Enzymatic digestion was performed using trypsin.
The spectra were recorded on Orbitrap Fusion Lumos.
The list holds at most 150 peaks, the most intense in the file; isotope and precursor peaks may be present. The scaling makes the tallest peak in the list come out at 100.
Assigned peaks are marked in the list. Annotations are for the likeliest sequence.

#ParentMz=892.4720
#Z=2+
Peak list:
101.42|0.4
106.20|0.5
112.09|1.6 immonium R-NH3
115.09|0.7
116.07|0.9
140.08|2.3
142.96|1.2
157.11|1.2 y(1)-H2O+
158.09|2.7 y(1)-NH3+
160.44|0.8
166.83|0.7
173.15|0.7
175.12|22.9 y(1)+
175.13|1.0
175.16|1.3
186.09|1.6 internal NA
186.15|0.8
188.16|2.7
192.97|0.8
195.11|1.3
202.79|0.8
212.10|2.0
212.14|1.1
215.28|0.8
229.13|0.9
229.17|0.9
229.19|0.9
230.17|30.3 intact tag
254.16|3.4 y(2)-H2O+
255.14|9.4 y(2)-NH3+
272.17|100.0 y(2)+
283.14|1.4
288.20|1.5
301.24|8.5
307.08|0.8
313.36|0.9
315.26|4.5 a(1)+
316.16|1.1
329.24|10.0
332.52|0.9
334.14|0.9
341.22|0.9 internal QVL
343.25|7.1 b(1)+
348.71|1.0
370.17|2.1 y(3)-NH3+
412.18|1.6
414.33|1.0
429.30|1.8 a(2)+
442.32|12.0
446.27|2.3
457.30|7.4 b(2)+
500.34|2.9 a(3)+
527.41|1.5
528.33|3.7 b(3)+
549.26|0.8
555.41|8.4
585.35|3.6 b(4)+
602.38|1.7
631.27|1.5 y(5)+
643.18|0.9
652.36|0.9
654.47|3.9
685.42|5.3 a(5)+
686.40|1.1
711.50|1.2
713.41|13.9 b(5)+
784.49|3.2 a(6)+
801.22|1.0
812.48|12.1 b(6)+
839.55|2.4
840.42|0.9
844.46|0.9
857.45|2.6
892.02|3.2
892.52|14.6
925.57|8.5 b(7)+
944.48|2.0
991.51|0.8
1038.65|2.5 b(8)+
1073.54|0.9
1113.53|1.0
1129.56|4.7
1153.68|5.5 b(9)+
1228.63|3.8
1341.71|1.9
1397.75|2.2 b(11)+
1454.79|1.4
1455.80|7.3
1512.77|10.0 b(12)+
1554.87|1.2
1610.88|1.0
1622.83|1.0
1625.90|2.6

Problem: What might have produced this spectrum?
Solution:
1) [TMT6plex]-LNAGQVLLDEDDPR (0.99)

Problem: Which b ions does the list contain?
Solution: b1, b2, b3, b4, b5, b6, b7, b8, b9, b11 and b12.